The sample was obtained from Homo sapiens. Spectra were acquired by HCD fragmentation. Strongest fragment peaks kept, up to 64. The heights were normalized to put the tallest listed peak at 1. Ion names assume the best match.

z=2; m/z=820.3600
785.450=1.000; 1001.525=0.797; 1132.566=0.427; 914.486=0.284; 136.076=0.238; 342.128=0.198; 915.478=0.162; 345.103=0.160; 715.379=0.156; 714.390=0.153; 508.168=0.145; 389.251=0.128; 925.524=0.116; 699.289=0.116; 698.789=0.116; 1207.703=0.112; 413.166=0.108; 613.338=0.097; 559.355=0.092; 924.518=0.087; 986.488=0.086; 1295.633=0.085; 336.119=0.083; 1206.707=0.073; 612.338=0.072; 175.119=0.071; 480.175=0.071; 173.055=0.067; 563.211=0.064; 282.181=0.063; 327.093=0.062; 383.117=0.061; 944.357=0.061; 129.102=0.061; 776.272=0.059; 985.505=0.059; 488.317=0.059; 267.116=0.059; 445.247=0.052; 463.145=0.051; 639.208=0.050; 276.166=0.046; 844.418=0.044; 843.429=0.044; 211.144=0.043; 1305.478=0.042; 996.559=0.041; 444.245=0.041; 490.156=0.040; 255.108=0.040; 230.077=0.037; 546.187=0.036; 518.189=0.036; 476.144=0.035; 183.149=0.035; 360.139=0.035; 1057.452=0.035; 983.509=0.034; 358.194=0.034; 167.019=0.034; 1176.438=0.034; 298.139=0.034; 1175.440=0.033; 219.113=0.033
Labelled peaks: 136.076 (Y immonium), 173.055 (b2), 175.119 (y1), 230.077 (b3), 276.166 (y2), 298.139 (PEA internal), 327.093 (b4-H2O), 336.119 (GDY internal), 345.103 (b4), 389.251 (y3), 480.175 (a5), 488.317 (y4), 490.156 (b5-H2O), 508.168 (b5), 559.355 (y5), 639.208 (b6), 785.450 (y7), 914.486 (y8), 983.509 (y9-H2O), 1001.525 (y9), 1132.566 (y10), 1295.633 (y11)
Leading candidate: GDGDYMSEPEAVLTR - 0.90
Mods: none; Elemental formula: C68H106N18O27S; Monoisotopic mass: 1638.7196 Da; Cleavages seen: 12 of 14; From protein: Zinc finger and BTB domain-containing protein 48 (ZBTB48, P10074); Protein positions: 241-255; Species: Homo sapiens; Measured neutral mass: 1638.705 Da